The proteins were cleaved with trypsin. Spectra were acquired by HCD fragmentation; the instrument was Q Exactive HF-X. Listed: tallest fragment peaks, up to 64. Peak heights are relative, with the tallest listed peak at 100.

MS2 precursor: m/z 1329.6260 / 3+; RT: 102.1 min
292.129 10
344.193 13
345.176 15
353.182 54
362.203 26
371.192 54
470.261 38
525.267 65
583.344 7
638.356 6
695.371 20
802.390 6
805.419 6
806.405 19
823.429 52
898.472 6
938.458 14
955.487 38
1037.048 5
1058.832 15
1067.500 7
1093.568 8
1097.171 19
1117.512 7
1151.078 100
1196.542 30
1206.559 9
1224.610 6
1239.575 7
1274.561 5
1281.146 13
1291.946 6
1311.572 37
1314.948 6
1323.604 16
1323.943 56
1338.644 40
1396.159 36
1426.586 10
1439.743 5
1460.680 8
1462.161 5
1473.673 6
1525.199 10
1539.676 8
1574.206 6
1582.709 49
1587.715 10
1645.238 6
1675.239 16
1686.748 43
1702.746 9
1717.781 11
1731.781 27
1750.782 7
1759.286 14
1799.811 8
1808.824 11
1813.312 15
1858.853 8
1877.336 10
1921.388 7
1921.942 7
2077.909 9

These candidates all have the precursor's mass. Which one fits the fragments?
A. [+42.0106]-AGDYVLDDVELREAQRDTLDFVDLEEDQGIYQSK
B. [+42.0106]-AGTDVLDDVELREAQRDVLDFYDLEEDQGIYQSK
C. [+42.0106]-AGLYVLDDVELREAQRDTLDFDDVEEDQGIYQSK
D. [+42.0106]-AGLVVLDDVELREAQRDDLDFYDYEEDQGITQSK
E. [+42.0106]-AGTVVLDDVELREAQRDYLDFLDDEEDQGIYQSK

[+42.0106]-AGTVVLDDVELREAQRDYLDFLDDEEDQGIYQSK (E).

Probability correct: 0.99
Marked peaks: 362.203 = y3; 525.267 = y4; 638.356 = y5; 695.371 = y6; 823.429 = y7; 938.458 = y8; 1067.500 = y9; 1196.542 = y10; 1311.572 = y11; 1426.586 = y12; 1539.676 = y13; 1686.748 = y14; 2077.909 = y17; 1274.561 = y21²⁺; 1473.673 = y24²⁺; 1587.715 = y26²⁺; 1645.238 = y27²⁺; 1702.746 = y28²⁺; 1759.286 = y29²⁺; 1808.824 = y30²⁺; 1291.946 = y33³⁺; 371.192 = b4; 470.261 = b5; 583.344 = b6; 1439.743 = b13; 955.487 = b17²⁺; 1093.568 = b19²⁺; 1151.078 = b20²⁺; 1224.610 = b21²⁺; 1281.146 = b22²⁺; 1338.644 = b23²⁺; 1396.159 = b24²⁺; 1460.680 = b25²⁺; 1525.199 = b26²⁺; 1582.709 = b27²⁺; 1675.239 = b29²⁺; 1731.781 = b30²⁺; 1813.312 = b31²⁺; 344.193 = y3-H2O; 345.176 = y3-NH3; 805.419 = y7-H2O; 806.405 = y7-NH3; 1750.782 = y29-NH3²⁺; 1799.811 = y30-H2O²⁺; 353.182 = b4-H2O; 1574.206 = b27-NH3²⁺; 1323.604 = p-H2O³⁺; 1323.943 = p-NH3³⁺; 292.129 = int. YQ